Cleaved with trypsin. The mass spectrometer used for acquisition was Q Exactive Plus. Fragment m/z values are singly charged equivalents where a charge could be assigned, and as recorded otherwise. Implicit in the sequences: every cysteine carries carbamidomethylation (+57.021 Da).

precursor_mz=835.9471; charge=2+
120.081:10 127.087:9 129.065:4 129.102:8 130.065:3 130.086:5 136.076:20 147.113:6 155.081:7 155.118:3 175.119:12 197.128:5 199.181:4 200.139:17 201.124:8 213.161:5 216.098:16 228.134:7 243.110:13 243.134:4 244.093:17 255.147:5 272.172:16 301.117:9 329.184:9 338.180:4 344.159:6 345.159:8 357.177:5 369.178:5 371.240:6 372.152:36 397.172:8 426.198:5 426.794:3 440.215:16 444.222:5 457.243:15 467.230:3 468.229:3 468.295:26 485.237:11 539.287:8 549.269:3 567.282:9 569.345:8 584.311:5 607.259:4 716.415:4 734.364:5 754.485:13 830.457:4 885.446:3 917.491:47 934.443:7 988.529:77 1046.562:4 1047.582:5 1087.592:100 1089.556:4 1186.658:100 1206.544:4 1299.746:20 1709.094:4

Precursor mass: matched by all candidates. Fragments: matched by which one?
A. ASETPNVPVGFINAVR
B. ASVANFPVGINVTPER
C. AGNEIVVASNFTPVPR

C
Series b and y, matched ions: 1 for A, 2 for B and 17 for C.

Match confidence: almost certain, 99%
Interpreted peaks: 120.081: immonium F; 129.065: b2; 175.119: y1; 197.128: PV internal; 213.161: IV internal; 216.098: NE-CO internal; 243.110: b3; 243.134: EI internal; 244.093: NE internal; 255.147: y2-NH3; 272.172: y2; 301.117: GNE internal; 344.159: a4; 357.177: NEI internal; 371.240: y3; 372.152: b4; 457.243: a5; 467.230: b5-H2O; 468.295: y4; 485.237: b5; 567.282: b6-NH3; 569.345: y5; 584.311: b6; 716.415: y6; 830.457: y7; 917.491: y8; 988.529: y9; 1087.592: y10; 1186.658: y11; 1299.746: y12